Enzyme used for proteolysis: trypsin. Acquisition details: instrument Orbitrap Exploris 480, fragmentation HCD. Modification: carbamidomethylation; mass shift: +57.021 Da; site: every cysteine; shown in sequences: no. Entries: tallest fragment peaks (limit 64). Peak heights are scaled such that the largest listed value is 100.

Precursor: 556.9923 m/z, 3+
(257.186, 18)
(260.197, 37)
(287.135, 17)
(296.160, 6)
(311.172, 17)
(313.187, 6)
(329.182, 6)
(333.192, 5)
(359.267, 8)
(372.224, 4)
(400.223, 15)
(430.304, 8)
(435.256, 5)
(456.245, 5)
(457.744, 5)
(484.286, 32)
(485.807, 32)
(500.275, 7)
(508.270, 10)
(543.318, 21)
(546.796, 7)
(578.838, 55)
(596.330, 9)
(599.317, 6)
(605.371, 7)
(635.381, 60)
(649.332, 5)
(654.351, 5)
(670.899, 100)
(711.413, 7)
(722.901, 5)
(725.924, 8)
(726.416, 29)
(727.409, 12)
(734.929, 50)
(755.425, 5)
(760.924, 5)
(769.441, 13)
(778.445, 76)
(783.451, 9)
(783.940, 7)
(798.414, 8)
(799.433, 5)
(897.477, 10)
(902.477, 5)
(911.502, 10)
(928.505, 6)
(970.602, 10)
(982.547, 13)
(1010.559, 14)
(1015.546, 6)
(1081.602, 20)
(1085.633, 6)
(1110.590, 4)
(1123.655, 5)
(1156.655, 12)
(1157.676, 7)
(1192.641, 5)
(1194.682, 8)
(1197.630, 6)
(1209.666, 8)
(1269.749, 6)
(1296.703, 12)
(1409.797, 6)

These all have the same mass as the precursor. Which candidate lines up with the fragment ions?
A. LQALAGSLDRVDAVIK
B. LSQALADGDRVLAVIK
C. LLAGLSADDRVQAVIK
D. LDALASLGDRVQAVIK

Choice B, LSQALADGDRVLAVIK. b and y ions matched: 6 for A, 15 for B, 5 for C and 6 for D.

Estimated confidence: high
Peak identities:
- y2, 260.197
- internal SQA, 287.135
- b3-H2O, 311.172
- internal QAL, 313.187
- b3, 329.182
- y3, 359.267
- a4, 372.224
- b4, 400.223
- y4, 430.304
- internal DRVL, 484.286
- y9++, 485.807
- y10++, 543.318
- y11++, 578.838
- y12++, 635.381
- y13++, 670.899
- y14-H2O++, 725.924
- y14-NH3++, 726.416
- y14++, 734.929
- y15-H2O++, 769.441
- y15++, 778.445
- y9, 970.602
- y10, 1085.633
- y12, 1269.749